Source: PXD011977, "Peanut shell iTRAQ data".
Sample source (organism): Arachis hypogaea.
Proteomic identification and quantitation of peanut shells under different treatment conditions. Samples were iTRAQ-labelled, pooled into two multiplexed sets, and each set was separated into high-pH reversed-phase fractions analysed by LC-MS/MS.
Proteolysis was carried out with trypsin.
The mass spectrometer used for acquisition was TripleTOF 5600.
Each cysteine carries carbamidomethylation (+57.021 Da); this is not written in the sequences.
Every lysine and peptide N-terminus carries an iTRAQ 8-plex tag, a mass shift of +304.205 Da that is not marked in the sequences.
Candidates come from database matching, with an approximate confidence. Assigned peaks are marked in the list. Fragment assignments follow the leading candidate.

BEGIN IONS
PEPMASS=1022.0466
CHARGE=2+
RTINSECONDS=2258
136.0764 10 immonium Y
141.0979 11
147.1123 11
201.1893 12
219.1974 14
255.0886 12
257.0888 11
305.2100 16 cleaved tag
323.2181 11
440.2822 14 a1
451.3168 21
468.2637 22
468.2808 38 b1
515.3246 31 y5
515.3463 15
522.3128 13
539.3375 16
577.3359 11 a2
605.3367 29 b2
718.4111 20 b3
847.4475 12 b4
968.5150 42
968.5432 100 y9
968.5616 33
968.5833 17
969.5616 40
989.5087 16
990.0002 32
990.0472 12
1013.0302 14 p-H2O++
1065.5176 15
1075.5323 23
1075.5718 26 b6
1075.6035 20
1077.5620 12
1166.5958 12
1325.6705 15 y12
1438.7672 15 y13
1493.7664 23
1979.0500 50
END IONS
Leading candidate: YHLELDPQLDALVGR
Estimated probability: 90%
PTMs: only the fixed ones
Molecular formula: C85[13C]7H147N24[15N]O27
Calculated mass: 2042.1103 Da
Precursor error: -15.5 ppm
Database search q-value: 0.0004
Observed mass: 2042.079 Da
Residues the ladder does not order: L5-D6, P7-D10, A11-R15